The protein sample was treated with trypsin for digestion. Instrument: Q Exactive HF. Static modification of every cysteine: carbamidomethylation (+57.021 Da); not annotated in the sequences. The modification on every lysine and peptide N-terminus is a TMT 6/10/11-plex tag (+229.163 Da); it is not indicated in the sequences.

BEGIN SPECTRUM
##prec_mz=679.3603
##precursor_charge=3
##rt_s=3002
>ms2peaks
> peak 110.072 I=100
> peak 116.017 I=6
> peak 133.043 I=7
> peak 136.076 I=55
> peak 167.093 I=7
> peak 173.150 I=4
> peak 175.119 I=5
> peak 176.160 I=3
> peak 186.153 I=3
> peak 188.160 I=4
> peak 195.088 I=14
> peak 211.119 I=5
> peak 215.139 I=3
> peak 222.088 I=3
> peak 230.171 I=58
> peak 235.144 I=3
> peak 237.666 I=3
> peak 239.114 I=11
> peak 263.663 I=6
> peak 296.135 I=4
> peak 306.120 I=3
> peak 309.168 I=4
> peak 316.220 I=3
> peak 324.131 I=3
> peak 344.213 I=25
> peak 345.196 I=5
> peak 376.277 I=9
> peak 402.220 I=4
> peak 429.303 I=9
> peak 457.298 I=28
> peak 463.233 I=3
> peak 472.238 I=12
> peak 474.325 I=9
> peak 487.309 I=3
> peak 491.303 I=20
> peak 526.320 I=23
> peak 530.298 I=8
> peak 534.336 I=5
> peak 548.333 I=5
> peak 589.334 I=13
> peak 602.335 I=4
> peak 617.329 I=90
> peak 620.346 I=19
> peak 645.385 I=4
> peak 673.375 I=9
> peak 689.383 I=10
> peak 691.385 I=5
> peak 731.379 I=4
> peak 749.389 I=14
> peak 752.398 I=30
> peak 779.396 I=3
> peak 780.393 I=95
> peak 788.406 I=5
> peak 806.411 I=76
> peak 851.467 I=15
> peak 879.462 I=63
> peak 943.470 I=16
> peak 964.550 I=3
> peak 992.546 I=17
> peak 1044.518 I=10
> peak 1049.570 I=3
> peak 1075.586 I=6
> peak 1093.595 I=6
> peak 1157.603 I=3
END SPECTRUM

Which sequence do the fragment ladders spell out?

A neutral mass of 2035.059 Da follows from the precursor at m/z 679.3603 with charge 3+.

For the y series, read from the C-terminus and start from water plus a proton (19.018):
y2 491.303: +472.285 = possibly D + K(+229.16) (order not shown)
y3 620.346: +129.043 = E
y4 749.389: +129.043 = E
y5 806.411: +57.022 = G
y6 943.470: +137.059 = H
y7 1044.518: +101.048 = T
y8 1157.603: +113.085 = L/I
Last y -> MH+ (whole peptide): 878.46 = an unassigned stretch

b ladder from the N-terminus, baseline proton = 1.007:
b1 344.213: +343.206 = N with the terminal +229.16
b2 457.298: +113.085 = L/I
b3 617.329: +160.031 = C(+57.02)
b4 780.393: +163.064 = Y
b5 879.462: +99.069 = V
b6 992.546: +113.084 = L/I
b7 1093.595: +101.049 = T

So far the sequence reads NLCYVLTHGEE[472.285], with masses in place of the unread parts. L is written for L/I.

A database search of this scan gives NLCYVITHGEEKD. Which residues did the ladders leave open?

- K(+229.16)D: calculated 472.285, observed 472.285
Total: 2035.045 Da calculated, 2035.059 Da from the precursor.

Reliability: very strong, 99%
Interpreted peaks: 491.303 (y2) | 620.346 (y3) | 749.389 (y4) | 806.411 (y5) | 943.470 (y6) | 472.238 (y6++) | 1044.518 (y7) | 1157.603 (y8) | 344.213 (b1) | 457.298 (b2) | 617.329 (b3) | 780.393 (b4) | 879.462 (b5) | 992.546 (b6) | 1093.595 (b7) | 602.335 (y3-H2O) | 731.379 (y4-H2O) | 788.406 (y5-H2O) | 463.233 (y6-H2O++) | 1075.586 (b7-H2O) | 316.220 (a1) | 429.303 (a2) | 589.334 (a3) | 752.398 (a4) | 851.467 (a5) | 964.550 (a6) | 167.093 (internal HG-CO) | 195.088 (internal HG) | 211.119 (internal TH-CO) | 215.139 (internal IT) | 239.114 (internal TH) | 296.135 (internal THG) | 306.120 (internal HGE-H2O) | 324.131 (internal HGE) | 487.309 (internal EK) | 673.375 (internal GEEK) | 110.072 (Imm-H) | 133.043 (Imm-C(cam)) | 136.076 (Imm-Y) | 230.171 (intact tag)